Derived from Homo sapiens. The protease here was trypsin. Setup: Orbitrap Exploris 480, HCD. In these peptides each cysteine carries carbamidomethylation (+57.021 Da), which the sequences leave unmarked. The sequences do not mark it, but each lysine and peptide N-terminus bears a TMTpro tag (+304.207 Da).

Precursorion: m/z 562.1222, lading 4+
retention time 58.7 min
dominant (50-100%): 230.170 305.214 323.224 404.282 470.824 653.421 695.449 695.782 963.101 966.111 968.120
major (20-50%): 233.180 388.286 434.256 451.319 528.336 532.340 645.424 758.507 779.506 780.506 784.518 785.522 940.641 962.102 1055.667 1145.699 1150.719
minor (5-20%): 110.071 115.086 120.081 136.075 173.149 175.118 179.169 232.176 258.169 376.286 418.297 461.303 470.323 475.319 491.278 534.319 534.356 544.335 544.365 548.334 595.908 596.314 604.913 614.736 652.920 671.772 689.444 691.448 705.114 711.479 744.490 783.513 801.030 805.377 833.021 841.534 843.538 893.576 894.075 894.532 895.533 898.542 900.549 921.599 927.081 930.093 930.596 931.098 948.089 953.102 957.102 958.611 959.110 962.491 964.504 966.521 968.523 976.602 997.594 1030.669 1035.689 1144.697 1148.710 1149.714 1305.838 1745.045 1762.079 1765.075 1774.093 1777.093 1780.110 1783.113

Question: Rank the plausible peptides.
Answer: VQLIKN(deam)GKK (0.99)

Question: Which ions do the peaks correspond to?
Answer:
mz,ion
305.214,whole tag
376.286,a1
404.282,b1
451.319,y1
461.303,y8++++
470.824,y3++
528.336,y4++
532.340,b2
534.356,y6+++
595.908,b5++
614.736,y8+++
645.424,b3
653.421,b6++
744.490,y5++
758.507,b4
801.030,y6++
921.599,y8++
940.641,y3
1055.667,y4
1305.838,b6